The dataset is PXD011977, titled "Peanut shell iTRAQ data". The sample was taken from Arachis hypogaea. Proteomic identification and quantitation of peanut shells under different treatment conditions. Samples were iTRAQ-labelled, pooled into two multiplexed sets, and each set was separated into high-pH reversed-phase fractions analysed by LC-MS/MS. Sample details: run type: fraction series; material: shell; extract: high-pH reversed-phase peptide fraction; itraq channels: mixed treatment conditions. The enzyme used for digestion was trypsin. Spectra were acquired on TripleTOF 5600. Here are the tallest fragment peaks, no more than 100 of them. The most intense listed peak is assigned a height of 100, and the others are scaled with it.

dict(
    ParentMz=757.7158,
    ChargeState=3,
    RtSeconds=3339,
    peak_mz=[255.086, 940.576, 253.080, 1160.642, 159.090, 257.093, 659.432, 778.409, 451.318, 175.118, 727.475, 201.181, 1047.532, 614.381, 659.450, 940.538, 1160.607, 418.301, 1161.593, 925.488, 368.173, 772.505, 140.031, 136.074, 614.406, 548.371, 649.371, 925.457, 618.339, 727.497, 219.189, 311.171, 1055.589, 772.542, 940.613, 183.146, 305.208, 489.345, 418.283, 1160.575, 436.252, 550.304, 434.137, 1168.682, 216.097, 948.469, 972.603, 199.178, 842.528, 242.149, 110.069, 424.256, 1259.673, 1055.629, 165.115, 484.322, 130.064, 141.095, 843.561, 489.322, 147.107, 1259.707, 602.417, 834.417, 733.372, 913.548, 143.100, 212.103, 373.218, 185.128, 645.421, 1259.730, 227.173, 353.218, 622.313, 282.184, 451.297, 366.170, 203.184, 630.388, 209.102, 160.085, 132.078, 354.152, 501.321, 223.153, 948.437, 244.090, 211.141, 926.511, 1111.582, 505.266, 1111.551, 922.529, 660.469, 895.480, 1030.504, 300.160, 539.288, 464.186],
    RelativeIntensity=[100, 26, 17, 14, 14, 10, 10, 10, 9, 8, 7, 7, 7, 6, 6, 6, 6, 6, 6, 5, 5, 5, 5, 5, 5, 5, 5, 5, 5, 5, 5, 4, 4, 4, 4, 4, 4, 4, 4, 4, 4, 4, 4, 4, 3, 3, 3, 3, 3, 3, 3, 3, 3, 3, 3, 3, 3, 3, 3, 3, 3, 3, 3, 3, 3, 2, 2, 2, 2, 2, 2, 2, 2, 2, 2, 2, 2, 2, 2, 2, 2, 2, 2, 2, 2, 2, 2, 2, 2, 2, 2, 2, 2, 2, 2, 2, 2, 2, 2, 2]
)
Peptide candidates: {"(+304.21)-MGGVEFWIVNTDIQAMR": 0.99}
PTMs: an iTRAQ 8-plex tag on the N-terminus
Calculated mass: 2270.1494 Da
Mass error: -10.5 ppm
Explained intensity: 15%
Bond coverage: 12 of 16
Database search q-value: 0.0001
Stretches of unproven order: I13-M16
Ions assigned: imm W at 159.090, y1 at 175.118, b1 at 436.252, b3 at 550.304, y5 at 618.339, b4 at 649.371, y6 at 733.372, b5 at 778.409, y7 at 834.417, b6 at 925.488, y8 at 948.469, y9-NH3 at 1030.504, y9 at 1047.532, b7 at 1111.551, y10 at 1160.607